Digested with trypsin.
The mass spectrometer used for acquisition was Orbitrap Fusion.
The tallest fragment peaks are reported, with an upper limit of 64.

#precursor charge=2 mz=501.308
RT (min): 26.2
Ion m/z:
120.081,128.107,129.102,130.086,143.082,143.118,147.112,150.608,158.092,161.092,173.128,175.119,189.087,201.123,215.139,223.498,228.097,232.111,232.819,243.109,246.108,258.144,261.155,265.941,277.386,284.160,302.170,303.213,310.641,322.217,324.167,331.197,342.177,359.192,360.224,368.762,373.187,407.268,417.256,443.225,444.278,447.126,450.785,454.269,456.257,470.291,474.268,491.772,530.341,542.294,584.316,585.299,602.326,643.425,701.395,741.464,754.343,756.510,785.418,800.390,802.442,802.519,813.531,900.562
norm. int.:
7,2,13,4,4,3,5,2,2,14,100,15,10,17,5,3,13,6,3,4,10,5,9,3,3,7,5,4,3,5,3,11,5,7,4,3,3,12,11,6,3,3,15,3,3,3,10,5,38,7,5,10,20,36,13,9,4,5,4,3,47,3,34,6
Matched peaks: 175.119 -> y1 +R, 303.213 -> y2 +K, 417.256 -> y3 +N, 530.341 -> y4 +L, 643.425 -> y5 +I, 322.217 -> y5(2+), 756.510 -> y6 +L, 813.531 -> y7 +G, 407.268 -> y7(2+), 900.562 -> y8 +S, 450.785 -> y8(2+), 189.087 -> b2 +TS, 246.108 -> b3 +G, 359.192 -> b4 +L, 158.092 -> y1-NH3, 228.097 -> b3-H2O, 454.269 -> b5-H2O, 161.092 -> a2, 331.197 -> a4, 258.144 -> int SGL
Top hit: TSGLILNKR (confidence 99%)
Mods: none
Cleavages seen: 8 of 8
Probably mixed in: SITVQNVNK/2 at m/z 501.78, with 147.112 -> y1, 201.123 -> b2, 261.155 -> y2, 302.170 -> b3, 360.224 -> y3, 474.268 -> y4, 602.326 -> y5, 701.395 -> y6, 802.442 -> y7